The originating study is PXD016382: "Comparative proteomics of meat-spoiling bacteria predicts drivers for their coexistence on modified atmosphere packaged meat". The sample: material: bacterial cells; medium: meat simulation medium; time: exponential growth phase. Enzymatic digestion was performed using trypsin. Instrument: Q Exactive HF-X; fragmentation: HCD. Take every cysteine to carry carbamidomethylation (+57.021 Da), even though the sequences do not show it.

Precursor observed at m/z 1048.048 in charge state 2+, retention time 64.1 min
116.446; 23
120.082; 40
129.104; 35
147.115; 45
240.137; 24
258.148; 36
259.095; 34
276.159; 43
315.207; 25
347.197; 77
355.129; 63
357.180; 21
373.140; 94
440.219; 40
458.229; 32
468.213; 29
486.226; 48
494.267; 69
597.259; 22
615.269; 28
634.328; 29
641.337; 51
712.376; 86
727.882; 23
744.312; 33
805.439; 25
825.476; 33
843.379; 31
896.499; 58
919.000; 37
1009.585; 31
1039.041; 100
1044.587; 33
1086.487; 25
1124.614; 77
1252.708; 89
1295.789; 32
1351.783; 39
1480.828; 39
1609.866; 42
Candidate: EENIEEVKDIAIAFFAEK, 99%
Modified residues: none | Calculated mass: 2094.0521 Da | From protein: Polyribonucleotide nucleotidyltransferase (pnp, A0AAW9JXG9) | Protein positions: 266-283 | Protein's organism: Carnobacterium maltaromaticum | Observed mass: 2094.081 Da
Peaks accounted for: 120.082 = imm F, 129.104 = y1-H2O, 147.115 = y1, 258.148 = y2-H2O, 259.095 = b2, 276.159 = y2, 347.197 = y3, 355.129 = b3-H2O, 357.180 = int(ENI), 373.140 = b3, 458.229 = a4, 468.213 = b4-H2O, 486.226 = b4, 494.267 = y4, 597.259 = b5-H2O, 615.269 = b5, 641.337 = y5, 712.376 = y6, 727.882 = b13^2+, 744.312 = b6, 805.439 = y14^2+, 843.379 = b7, 896.499 = y8, 919.000 = y16^2+, 1009.585 = y9, 1039.041 = precursor-H2O^2+, 1124.614 = y10, 1252.708 = y11, 1351.783 = y12, 1480.828 = y13, 1609.866 = y14